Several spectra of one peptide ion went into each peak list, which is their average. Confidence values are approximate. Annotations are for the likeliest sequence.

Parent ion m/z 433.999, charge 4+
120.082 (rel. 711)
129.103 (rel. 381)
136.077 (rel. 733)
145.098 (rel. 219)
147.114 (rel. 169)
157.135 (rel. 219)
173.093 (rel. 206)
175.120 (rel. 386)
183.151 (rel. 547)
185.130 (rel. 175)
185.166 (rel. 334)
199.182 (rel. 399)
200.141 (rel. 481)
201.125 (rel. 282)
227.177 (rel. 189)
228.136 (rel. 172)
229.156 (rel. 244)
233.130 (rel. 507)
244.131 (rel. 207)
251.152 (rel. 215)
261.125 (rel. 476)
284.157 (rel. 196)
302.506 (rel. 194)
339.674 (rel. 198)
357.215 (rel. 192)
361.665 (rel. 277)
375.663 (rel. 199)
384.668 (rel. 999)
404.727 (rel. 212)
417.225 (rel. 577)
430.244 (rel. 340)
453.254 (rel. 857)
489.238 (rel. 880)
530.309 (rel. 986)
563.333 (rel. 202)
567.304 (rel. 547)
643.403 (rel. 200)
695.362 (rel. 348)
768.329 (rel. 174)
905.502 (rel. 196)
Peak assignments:
489.238,internal PYLD
453.254,y8^2
136.077,imm Y
567.304,y5
199.182,a2
175.120,y1
695.362,y6
430.244,y4
404.727,y7^2
339.674,y6-NH3^2
905.502,y8
284.157,y5^2
302.506,y8^3
227.177,b2
Proposed peptides:
1. ILPYLDIPLQHASPR | high
Formula: C81H129N21O21
Calculated monoisotopic mass: 1731.9672 Da
Intensity explained: 38%
Bonds covered: 7 of 14
From protein: Ribosomal protein uS12 methylthiotransferase RimO (rimO, P0AEI4)
Protein positions: 256-270

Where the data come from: Taxon: Escherichia coli. Fragmentation was done with HCD.